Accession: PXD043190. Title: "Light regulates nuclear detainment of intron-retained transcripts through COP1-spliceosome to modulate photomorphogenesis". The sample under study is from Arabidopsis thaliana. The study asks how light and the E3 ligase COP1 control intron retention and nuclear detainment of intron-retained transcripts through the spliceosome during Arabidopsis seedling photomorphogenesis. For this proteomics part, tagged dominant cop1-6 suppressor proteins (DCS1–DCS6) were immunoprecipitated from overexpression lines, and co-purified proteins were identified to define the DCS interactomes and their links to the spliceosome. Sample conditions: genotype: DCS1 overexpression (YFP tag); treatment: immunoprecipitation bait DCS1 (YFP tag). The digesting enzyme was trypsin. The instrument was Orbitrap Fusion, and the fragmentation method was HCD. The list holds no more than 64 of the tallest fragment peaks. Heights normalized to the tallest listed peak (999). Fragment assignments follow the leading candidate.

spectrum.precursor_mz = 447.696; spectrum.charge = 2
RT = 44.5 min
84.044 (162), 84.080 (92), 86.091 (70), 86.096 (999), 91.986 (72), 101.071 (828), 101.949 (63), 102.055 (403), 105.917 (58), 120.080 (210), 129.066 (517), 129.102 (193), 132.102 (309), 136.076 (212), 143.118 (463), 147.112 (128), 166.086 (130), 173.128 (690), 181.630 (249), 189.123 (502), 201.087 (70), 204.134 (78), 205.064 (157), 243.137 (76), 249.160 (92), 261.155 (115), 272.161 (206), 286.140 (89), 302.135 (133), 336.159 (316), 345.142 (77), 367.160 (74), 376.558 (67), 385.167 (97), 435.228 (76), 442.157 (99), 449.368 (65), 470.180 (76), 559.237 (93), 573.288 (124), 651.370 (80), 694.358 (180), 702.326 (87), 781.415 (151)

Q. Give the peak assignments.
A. y1 = 132.10, y2 = 189.12, y3 = 336.16, y4 = 435.23, b2 = 129.07, b4 = 345.14, b6 = 559.24, y3-CH4SO = 272.16, y6-CH4SO = 573.29, y7-CH4SO = 702.33, b5-H2O = 442.16, a2 = 101.07, internal AE = 201.09, internal M(ox)G = 205.06, internal SDV = 302.14, E-H2O immonium = 84.04, L/I immonium = 86.10, E immonium = 102.06

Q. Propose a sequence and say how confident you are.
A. GAESDVM(ox)GL - 99%